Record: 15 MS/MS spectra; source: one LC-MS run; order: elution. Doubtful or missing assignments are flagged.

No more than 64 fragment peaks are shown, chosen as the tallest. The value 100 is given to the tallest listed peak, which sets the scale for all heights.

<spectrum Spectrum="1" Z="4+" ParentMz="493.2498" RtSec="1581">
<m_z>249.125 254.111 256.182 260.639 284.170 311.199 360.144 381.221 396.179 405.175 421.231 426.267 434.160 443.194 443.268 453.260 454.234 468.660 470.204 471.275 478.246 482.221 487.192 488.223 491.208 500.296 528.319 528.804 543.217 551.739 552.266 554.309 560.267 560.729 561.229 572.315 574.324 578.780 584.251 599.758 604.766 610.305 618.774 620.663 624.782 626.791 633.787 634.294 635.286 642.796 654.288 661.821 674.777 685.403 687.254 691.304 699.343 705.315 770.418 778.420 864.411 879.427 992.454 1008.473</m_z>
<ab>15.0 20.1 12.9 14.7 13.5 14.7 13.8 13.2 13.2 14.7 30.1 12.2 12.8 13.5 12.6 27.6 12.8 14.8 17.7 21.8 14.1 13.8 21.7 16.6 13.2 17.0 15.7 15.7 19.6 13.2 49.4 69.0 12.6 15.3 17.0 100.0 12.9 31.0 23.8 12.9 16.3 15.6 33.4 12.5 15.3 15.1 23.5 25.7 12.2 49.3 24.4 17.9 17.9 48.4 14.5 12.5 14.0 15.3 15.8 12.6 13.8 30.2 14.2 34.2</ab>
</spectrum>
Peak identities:
- y2, 284.170
- y3, 421.231
- b4-H2O, 453.260
- b4-NH3, 454.234
- b4, 471.275
- int. NVMH, 482.221
- y4, 552.266
- b5-H2O, 554.309
- b5, 572.315
- y10-H2O++, 633.787
- y10-H2O++ M+1, 634.294
- y10++, 642.796
- b6, 685.403
- y11++, 699.343
- y7, 879.427
- y8, 1008.473
Rank 1: RVQSTIEFENNVMHHK isolated at M+1 (almost certain, 99%)
Theoretical neutral mass: 1967.9636 Da
Intensity explained: 42%

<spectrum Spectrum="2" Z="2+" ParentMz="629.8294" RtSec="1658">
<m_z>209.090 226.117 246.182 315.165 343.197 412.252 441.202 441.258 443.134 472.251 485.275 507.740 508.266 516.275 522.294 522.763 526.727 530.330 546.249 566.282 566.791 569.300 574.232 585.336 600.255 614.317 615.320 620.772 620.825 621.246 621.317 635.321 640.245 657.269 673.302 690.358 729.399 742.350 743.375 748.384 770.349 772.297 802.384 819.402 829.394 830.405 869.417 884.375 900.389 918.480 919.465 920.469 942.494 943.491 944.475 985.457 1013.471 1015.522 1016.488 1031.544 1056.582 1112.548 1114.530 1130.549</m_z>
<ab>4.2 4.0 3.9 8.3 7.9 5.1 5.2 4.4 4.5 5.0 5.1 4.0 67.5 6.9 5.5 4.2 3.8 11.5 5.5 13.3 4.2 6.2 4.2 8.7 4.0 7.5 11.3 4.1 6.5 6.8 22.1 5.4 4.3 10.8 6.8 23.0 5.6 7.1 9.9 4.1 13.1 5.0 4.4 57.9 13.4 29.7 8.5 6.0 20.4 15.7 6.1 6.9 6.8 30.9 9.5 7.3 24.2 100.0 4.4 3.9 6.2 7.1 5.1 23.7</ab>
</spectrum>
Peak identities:
- b2-H2O, 226.117
- y2, 246.182
- int. DPVE, 441.202
- y9++, 508.266
- y5, 530.330
- b5, 569.300
- prec-H2O++, 620.825
- prec-NH3++, 621.317
- int. PVEC[Carbamidomethyl]GN, 657.269
- y6, 690.358
- y7-NH3, 802.384
- y7, 819.402
- b8, 900.389
- y8, 918.480
- b9, 1013.471
- y9, 1015.522
- b10, 1112.548
- y10, 1130.549
Rank 1: KDPVEC[Carbamidomethyl]GNLVK (almost certain, 99%)
Theoretical neutral mass: 1257.6387 Da
Intensity explained: 55%

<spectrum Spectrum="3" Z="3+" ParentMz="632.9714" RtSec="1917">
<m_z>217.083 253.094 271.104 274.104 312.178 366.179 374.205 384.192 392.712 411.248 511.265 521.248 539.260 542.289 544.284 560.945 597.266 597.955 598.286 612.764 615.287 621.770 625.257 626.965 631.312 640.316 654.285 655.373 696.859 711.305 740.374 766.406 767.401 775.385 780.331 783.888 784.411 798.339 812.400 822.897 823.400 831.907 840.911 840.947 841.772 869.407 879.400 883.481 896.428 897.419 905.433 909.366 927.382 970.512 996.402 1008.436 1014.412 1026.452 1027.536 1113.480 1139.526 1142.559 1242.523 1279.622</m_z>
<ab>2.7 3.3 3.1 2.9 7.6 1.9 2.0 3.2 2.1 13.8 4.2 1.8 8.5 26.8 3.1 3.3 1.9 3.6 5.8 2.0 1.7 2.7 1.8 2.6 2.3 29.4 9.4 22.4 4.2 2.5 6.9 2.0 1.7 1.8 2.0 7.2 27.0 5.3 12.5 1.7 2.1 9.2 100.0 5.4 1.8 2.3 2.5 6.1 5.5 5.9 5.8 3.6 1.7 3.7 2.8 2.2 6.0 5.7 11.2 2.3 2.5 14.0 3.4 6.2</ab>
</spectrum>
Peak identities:
- b2, 217.083
- int. HD, 253.094
- b3, 274.104
- y2, 312.178
- int. IHD, 366.179
- y6++, 392.712
- y3, 411.248
- y4, 542.289
- y16+++, 560.945
- b13-H2O++, 612.764
- b13++, 621.770
- prec-H2O+++, 626.965
- y11-H2O++, 631.312
- y11++, 640.316
- y5, 655.373
- y12++, 696.859
- y13++, 740.374
- y6-H2O, 766.406
- y14-NH3++, 775.385
- y14++, 783.888
- y6, 784.411
- y15++, 812.400
- y16-H2O++, 831.907
- y16++, 840.911
- y7, 883.481
- y17-H2O++, 896.428
- y17++, 905.433
- b10-H2O, 909.366
- b10, 927.382
- y8, 970.512
- b11-H2O, 996.402
- b11, 1014.412
- y9, 1027.536
- b12, 1113.480
- y10, 1142.559
- b13, 1242.523
- y11, 1279.622
Rank 1: SEGGSSIHDGSVELMVHR (more likely than not, 75%); another sequence or form (less likely, 25%)

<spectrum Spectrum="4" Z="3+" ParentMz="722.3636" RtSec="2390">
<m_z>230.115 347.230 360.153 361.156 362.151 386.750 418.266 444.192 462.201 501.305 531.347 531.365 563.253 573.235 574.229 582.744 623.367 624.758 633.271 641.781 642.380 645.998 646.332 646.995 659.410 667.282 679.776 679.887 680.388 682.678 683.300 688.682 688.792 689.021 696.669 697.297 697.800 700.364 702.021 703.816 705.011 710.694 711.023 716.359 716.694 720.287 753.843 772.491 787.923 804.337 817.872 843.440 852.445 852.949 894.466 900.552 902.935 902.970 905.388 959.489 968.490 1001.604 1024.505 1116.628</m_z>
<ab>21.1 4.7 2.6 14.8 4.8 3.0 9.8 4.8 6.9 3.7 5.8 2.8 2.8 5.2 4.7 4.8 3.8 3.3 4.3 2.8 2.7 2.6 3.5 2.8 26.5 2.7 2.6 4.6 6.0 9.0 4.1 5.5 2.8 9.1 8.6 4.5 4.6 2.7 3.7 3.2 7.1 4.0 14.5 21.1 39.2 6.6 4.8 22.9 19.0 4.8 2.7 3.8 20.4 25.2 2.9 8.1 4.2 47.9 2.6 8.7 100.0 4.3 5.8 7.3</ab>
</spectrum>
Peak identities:
- b2, 230.115
- b3, 361.156
- b4-H2O, 444.192
- b4, 462.201
- b5-H2O, 573.235
- y17+++, 645.998
- y17+++ M+1, 646.332
- y12++, 679.887
- y12++ M+1, 680.388
- y18+++, 688.682
- y18+++ M+1, 689.021
- prec-H2O+++, 716.359
- prec-NH3+++, 716.694
- b6, 720.287
- y14++, 787.923
- y15-H2O++, 843.440
- y15++, 852.445
- y15++ M+1, 852.949
- y16++, 902.970
- y17-H2O++, 959.489
- y17++, 968.490
- y10, 1116.628
Rank 1: TQMTEESNKE[Methyl]TQTQIAALK (less likely, 35%); another sequence or form (more likely than not, 65%)

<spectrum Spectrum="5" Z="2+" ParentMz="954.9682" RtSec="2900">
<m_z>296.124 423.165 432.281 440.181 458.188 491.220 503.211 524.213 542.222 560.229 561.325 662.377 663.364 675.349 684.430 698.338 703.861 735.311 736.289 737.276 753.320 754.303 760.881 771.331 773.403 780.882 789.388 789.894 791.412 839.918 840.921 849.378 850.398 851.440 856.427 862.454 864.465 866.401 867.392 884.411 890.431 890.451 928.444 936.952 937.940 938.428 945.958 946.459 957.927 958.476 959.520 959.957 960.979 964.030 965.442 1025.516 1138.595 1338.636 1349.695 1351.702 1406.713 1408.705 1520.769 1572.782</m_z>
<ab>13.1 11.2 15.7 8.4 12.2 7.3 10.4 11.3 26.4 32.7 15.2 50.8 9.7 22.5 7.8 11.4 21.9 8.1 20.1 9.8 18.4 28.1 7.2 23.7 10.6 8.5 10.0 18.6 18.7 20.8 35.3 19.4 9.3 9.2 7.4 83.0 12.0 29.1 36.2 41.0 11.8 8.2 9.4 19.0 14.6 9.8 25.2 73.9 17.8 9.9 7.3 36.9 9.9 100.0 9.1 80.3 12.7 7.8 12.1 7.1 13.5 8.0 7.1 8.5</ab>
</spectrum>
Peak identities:
- y4, 432.281
- b5, 503.211
- b6-H2O, 542.222
- b6, 560.229
- y6, 662.377
- y12++, 675.349
- y13++, 703.861
- b8-H2O, 753.320
- b8-NH3, 754.303
- b8, 771.331
- y7-H2O, 773.403
- y7, 791.412
- y8, 862.454
- b9-H2O, 866.401
- b9-NH3, 867.392
- b9, 884.411
- prec-H2O++, 945.958
- prec-NH3++, 946.459
- y9, 1025.516
- y10, 1138.595
- y12, 1349.695
- y13, 1406.713
Rank 1: E[Methyl]NTGSGPNIYAESE[Methyl]TIAK (less likely, 30%); E[Methyl]NTGSGPNIYAE[Methyl]SETIAK (less likely, 5%); another sequence or form (more likely than not, 65%)

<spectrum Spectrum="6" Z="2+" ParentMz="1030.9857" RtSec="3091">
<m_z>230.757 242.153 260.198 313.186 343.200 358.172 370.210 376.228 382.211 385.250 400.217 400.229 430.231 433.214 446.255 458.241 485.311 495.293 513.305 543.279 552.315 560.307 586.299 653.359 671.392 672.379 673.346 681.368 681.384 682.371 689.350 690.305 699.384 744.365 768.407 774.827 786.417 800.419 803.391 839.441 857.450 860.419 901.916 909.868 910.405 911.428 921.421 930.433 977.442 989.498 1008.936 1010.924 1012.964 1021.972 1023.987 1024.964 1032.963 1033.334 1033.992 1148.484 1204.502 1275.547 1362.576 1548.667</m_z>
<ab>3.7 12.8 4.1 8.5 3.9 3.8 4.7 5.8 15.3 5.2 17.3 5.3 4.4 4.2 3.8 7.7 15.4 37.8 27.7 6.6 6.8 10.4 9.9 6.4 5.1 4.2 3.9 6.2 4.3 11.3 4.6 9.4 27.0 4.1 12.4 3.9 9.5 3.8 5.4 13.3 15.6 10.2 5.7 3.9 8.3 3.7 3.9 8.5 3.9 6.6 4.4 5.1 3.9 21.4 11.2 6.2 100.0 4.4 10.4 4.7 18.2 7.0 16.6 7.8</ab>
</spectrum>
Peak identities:
- b2, 242.153
- y2, 260.198
- b3, 313.186
- b4-H2O, 382.211
- b4, 400.217
- y4, 446.255
- int. ASIW, 458.241
- a5, 485.311
- b5-H2O, 495.293
- b5, 513.305
- y5-NH3, 543.279
- y5, 560.307
- a6, 671.392
- b6-H2O, 681.368
- y6, 689.350
- b6, 699.384
- b7-H2O, 768.407
- y15++, 774.827
- b7, 786.417
- y7, 803.391
- b8-H2O, 839.441
- b8, 857.450
- y8, 860.419
- y18++, 910.405
- prec-H2O++, 1021.972
- y12, 1204.502
- y13, 1275.547
- y14, 1362.576
- y15, 1548.667
Rank 1: IQASIWSAGDGDGNENADIK (more likely than not, 75%); another sequence or form (less likely, 25%)

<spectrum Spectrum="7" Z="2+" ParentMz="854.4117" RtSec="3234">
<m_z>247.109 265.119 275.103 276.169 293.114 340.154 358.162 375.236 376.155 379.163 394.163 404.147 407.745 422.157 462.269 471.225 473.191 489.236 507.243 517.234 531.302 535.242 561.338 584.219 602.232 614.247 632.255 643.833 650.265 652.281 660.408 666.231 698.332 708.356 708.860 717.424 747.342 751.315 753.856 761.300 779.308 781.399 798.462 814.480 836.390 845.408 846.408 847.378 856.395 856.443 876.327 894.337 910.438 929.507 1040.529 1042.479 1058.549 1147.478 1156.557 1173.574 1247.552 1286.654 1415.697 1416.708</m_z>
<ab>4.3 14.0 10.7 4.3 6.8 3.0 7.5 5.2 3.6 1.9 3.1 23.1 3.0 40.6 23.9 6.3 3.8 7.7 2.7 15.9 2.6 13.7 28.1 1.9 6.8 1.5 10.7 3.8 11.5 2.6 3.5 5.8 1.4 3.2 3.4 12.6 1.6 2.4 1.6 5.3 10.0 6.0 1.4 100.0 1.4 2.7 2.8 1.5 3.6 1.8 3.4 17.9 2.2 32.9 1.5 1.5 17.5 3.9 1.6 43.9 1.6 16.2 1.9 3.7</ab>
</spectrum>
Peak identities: no ion series assigned
Rank 1: no confident match

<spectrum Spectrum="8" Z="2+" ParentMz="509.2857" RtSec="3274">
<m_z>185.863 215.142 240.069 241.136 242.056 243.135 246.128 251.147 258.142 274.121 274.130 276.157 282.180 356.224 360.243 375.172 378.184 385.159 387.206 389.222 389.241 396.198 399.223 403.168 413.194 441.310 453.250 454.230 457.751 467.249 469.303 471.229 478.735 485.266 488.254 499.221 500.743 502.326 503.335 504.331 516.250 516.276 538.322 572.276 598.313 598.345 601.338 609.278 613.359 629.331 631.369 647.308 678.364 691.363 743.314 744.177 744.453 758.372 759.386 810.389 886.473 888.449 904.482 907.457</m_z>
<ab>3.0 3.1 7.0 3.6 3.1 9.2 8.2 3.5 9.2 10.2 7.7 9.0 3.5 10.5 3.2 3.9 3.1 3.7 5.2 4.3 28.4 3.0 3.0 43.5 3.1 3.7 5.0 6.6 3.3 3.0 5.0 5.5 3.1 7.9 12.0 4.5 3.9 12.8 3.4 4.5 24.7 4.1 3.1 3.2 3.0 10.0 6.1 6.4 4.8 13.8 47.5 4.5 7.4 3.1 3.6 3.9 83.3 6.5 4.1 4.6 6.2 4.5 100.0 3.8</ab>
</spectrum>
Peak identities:
- int. LE-CO, 215.142
- int. LE, 243.135
- a2, 246.128
- y2-H2O, 258.142
- b2, 274.121
- y2, 276.157
- b3, 387.206
- y3, 389.241
- int. C[Carbamidomethyl]LE, 403.168
- int. LEIL, 469.303
- a4, 488.254
- y4, 502.326
- b4, 516.250
- a5, 601.338
- y5-H2O, 613.359
- b5, 629.331
- y5, 631.369
- y6, 744.453
- y7-H2O, 886.473
- y7, 904.482
Rank 1: IC[Carbamidomethyl]LEILEK (almost certain, 99%)
Theoretical neutral mass: 1016.5576 Da
Intensity explained: 69%

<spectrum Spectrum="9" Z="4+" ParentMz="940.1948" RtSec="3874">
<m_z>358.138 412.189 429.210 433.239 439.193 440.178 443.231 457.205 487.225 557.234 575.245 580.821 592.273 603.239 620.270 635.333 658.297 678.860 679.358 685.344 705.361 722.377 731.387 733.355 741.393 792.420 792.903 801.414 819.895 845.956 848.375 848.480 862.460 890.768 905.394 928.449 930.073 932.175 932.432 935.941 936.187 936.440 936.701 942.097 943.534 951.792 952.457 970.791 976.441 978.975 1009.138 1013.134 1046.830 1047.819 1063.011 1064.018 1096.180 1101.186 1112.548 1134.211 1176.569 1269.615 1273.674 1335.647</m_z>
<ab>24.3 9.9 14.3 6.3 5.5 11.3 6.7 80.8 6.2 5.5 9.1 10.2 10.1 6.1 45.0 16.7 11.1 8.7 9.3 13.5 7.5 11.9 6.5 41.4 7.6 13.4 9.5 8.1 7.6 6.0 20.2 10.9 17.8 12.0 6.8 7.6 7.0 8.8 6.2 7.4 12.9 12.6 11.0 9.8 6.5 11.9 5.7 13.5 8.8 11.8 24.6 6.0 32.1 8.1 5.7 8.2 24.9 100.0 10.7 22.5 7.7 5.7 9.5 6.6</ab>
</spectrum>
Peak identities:
- b4, 358.138
- a5, 429.210
- b5-H2O, 439.193
- b5-NH3, 440.178
- b5, 457.205
- a6, 592.273
- b6-NH3, 603.239
- b6, 620.270
- y12++, 685.344
- a7, 705.361
- b7, 733.355
- y15++, 819.895
- b8, 848.375
- y7, 848.480
- b9, 905.394
- prec-NH3++++, 935.941
- prec-NH3++++ M+1, 936.187
- prec-NH3++++ M+2, 936.440
- y26+++, 951.792
- y27+++, 970.791
- b10, 976.441
- y28+++, 1009.138
- y29+++, 1046.830
- y19++, 1063.011
- y30+++, 1101.186
- y20++, 1112.548
- y31+++, 1134.211
- y21++, 1176.569
Rank 1: N[Deamidated]GGQVYLDGANMNAQVGLC[Carbamidomethyl]RPGDYGSDVSHLNLHK (highly likely, 85%); another sequence or form (less likely, 15%)
Theoretical neutral mass: 3756.7373 Da
Intensity explained: 63%

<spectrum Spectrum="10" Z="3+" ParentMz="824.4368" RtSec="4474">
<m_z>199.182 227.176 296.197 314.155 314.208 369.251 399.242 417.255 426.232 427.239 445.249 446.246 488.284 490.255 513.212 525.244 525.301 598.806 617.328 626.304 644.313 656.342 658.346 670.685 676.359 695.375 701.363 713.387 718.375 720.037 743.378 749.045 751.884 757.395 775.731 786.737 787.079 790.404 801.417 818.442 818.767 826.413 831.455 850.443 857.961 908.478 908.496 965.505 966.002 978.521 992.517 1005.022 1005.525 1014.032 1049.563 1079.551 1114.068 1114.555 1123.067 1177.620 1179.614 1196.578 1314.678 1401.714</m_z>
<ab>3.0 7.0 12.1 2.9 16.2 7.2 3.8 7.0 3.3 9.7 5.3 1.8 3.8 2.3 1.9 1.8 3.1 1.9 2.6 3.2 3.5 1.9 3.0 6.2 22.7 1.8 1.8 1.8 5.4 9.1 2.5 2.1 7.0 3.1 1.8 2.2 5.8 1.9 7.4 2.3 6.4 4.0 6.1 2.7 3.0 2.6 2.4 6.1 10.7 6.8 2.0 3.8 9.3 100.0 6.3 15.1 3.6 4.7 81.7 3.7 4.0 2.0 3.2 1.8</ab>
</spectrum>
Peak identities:
- a2, 199.182
- b2, 227.176
- b3-H2O, 296.197
- b3, 314.208
- a4, 417.255
- b4-H2O, 427.239
- b4, 445.249
- b6, 656.342
- y12++, 701.363
- y6, 718.375
- y19+++, 720.037
- y13-NH3++, 743.378
- y20+++, 749.045
- y13++, 751.884
- b7, 757.395
- y14++, 801.417
- prec-H2O+++, 818.442
- prec-NH3+++, 818.767
- y7, 831.455
- y15++, 857.961
- y16++, 908.478
- y17++, 965.505
- y17++ M+1, 966.002
- y8, 978.521
- y18-H2O++, 1005.022
- y18-NH3++, 1005.525
- y18++, 1014.032
- y9, 1049.563
- y19++, 1079.551
- y20-H2O++, 1114.068
- y20-NH3++, 1114.555
- y20++, 1123.067
- y10, 1177.620
- y21++, 1179.614
- y11, 1314.678
- y12, 1401.714
Rank 1: LISMPNTIVTSHQAFLT[Formyl]EEALK (about even, 55%); another sequence or form (about even, 45%)

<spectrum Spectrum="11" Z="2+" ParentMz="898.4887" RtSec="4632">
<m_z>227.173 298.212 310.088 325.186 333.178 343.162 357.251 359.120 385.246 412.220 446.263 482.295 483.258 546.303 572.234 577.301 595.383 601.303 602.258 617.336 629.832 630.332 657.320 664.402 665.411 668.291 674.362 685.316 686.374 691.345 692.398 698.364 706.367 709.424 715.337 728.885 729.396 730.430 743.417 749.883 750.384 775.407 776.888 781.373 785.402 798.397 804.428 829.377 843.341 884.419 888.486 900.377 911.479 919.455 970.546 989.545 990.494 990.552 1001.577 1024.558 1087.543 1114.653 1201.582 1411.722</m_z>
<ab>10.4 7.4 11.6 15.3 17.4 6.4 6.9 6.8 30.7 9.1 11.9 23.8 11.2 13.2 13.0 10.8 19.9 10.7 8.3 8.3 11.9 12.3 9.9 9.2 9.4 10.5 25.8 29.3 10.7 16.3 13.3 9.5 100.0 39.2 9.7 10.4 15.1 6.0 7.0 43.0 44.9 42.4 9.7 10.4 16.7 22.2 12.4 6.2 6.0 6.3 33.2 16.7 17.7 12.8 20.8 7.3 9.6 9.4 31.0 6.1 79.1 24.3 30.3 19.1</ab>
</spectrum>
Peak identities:
- b2, 227.173
- b3, 298.212
- int. PIN, 325.186
- int. DIN, 343.162
- a4, 357.251
- b4, 385.246
- int. SPIN, 412.220
- y4, 446.263
- b5, 482.295
- y5, 577.301
- b6, 595.383
- y11++, 601.303
- y6, 691.345
- b7-NH3, 692.398
- y13++, 706.367
- b7, 709.424
- y14++, 749.883
- y14++ M+1, 750.384
- y15-NH3++, 776.888
- y15++, 785.402
- y7, 804.428
- y8, 919.455
- y9, 990.494
- y10, 1087.543
- y11, 1201.582
- y13, 1411.722
Rank 1: LLASPINPADINMVE[Methyl]GK (about even, 50%); another sequence or form (about even, 50%)

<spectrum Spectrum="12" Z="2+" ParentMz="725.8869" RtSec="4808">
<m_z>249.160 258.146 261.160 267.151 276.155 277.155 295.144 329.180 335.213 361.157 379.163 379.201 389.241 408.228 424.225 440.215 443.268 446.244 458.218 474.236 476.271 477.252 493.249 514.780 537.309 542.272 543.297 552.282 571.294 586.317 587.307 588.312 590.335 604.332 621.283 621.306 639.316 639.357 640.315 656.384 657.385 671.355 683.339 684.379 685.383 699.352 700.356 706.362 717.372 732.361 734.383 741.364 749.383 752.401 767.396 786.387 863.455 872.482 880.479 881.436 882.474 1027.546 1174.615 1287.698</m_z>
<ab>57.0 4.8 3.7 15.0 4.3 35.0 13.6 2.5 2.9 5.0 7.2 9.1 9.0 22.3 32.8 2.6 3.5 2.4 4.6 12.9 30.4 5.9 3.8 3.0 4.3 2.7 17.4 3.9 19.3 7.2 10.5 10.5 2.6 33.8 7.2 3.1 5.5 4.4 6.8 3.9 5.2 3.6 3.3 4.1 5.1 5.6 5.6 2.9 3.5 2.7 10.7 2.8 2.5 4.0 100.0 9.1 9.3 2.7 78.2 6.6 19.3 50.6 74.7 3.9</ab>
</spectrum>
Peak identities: no ion series assigned
Rank 1: not identified

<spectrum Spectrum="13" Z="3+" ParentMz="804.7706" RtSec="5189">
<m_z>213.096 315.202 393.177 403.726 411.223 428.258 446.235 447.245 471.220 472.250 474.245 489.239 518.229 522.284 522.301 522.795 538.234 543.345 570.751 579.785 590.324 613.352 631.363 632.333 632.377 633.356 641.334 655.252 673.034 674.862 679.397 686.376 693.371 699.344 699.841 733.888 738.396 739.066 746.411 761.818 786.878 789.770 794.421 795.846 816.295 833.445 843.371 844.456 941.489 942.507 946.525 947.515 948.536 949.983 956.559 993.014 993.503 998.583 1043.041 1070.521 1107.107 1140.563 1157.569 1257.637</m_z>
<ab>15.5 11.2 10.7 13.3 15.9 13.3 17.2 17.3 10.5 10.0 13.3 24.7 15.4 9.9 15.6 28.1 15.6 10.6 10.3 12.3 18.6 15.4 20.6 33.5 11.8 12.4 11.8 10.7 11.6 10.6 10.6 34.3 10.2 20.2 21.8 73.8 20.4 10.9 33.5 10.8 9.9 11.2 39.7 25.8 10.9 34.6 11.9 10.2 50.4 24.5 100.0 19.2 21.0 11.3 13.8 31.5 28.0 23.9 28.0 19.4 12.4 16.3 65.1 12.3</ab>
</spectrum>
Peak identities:
- y3, 315.202
- y4, 446.235
- b9++, 522.284
- y5, 631.363
- b6, 686.376
- y12++, 733.888
- y6, 794.421
- b7, 833.445
- y7, 941.489
- b8, 946.525
- y16++, 993.014
- y8, 1070.521
- y9, 1157.569
Rank 1: SLKVEEFLPIVSEFYK[Carbamidomethyl]MPAK (less likely, 35%); SIKVEEFLPIVSEFYK[Carbamidomethyl]MPAK (less likely, 35%); another sequence or form (less likely, 30%)

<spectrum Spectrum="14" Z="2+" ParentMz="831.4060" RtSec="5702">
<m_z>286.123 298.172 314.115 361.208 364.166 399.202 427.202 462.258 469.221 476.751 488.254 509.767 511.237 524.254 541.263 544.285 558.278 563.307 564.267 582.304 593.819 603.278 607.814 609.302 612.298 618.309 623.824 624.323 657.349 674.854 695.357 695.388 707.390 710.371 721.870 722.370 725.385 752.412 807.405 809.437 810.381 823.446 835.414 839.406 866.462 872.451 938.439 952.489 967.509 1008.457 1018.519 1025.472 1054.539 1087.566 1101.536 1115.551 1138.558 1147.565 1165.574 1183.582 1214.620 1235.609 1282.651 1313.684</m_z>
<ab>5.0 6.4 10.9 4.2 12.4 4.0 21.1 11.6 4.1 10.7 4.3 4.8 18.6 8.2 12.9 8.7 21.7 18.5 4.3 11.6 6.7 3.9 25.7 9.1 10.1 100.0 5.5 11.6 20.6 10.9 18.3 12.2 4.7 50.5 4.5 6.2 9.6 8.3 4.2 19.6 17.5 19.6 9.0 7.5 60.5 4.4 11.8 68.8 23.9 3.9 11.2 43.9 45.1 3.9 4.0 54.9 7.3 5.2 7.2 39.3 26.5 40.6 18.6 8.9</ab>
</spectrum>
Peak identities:
- a3, 286.123
- b3, 314.115
- y3, 364.166
- b4, 427.202
- y4, 511.237
- b5, 524.254
- int. PLSQD, 541.263
- y11-H2O++, 609.302
- int. PLSQDA, 612.298
- y11++, 618.309
- y5, 624.323
- y12++, 674.854
- y6, 695.357
- y7, 810.381
- b8-NH3, 835.414
- y8, 938.439
- y9-NH3, 1008.457
- y9, 1025.472
- y10, 1138.558
- y11, 1235.609
Rank 1: C[Pyro-carbamidomethyl]GLLPLSQDALFC[Carbamidomethyl]GK (more likely than not, 70%); another sequence or form (less likely, 30%)

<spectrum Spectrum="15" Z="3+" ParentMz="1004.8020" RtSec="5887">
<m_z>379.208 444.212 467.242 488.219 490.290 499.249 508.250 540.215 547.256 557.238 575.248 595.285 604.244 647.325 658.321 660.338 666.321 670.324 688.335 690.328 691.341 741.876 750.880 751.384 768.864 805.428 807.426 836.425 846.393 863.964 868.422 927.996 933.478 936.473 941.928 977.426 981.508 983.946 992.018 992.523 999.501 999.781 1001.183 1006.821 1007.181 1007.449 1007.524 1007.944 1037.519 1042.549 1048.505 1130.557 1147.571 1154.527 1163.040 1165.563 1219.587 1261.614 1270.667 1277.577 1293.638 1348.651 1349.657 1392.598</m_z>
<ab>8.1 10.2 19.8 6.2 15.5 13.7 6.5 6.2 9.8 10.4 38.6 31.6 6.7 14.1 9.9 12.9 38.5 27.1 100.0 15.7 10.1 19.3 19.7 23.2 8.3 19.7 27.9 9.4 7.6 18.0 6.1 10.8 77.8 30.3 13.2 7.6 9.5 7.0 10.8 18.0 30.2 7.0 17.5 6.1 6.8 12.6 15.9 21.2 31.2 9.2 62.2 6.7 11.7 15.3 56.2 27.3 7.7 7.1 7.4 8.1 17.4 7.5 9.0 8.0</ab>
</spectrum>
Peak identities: no ion series assigned
Rank 1: not identified

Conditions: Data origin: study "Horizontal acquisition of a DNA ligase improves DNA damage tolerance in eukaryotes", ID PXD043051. Species of origin: Adineta vaga. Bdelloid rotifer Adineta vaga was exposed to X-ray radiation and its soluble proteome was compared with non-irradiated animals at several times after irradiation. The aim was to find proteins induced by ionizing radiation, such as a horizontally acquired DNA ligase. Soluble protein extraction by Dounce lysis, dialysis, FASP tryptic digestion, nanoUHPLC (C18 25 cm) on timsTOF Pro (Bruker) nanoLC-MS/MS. Sample details: material: whole animal soluble protein extract. Digestion: trypsin. What were the spectra measured on? timsTOF Pro.